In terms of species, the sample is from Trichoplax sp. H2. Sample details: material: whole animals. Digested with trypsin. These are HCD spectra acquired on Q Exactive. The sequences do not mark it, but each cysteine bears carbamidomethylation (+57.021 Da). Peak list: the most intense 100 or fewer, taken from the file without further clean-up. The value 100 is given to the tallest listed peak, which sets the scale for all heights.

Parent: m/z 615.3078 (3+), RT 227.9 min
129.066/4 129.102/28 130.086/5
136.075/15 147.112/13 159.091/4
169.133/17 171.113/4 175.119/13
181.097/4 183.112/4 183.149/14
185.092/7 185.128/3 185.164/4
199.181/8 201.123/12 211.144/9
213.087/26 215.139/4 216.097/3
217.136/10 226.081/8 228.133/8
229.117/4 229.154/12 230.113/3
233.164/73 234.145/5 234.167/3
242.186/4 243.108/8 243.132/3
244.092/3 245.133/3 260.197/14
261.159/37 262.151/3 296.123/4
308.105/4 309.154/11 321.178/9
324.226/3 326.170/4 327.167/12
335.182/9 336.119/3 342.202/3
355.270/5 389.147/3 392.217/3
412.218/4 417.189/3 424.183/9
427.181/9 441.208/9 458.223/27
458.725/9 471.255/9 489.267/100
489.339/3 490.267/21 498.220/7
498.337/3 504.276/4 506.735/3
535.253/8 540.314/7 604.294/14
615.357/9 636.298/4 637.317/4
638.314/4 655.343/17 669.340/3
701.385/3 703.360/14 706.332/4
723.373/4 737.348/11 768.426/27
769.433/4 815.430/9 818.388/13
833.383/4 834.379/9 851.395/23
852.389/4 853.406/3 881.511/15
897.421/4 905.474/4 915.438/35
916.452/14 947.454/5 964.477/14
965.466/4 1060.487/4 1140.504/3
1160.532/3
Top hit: FLLDPTQNPDVDPASSK
Match confidence: firm, 99%
Formula: C81H126N20O29
Calculated mass: 1842.9000 Da
Backbone bonds with an ion: 12 of 16
Protein match: Aminopeptidase (TRIADDRAFT_35766, B3RU54)
Location: 516-532
Precursor neutral mass: 1842.902 Da
Residues whose order the peaks leave open: F1-L2, L3-D4, P5-Q7
Fragment assignments: 147.112: y1 | 234.145: y2 | 321.178: y3 | 392.217: y4 | 245.133: y5²⁺ | 604.294: y6 | 703.360: y7 | 818.388: y8 | 915.438: y9 | 458.223: y9²⁺ | 261.159: b2 | 489.267: b4 | 815.430: b7 | 129.102: y1-H2O | 130.086: y1-NH3 | 897.421: y9-H2O | 506.735: y10-NH3²⁺ | 1140.504: y11-NH3 | 471.255: b4-H2O | 233.164: a2 | 309.154: int PTQ-H2O | 326.170: int LDP | 327.167: int PTQ | 342.202: int LLD | 427.181: int PDVD | 441.208: int PTQN | 234.167: a2+i | 458.725: y9²⁺+i | 490.267: b4+i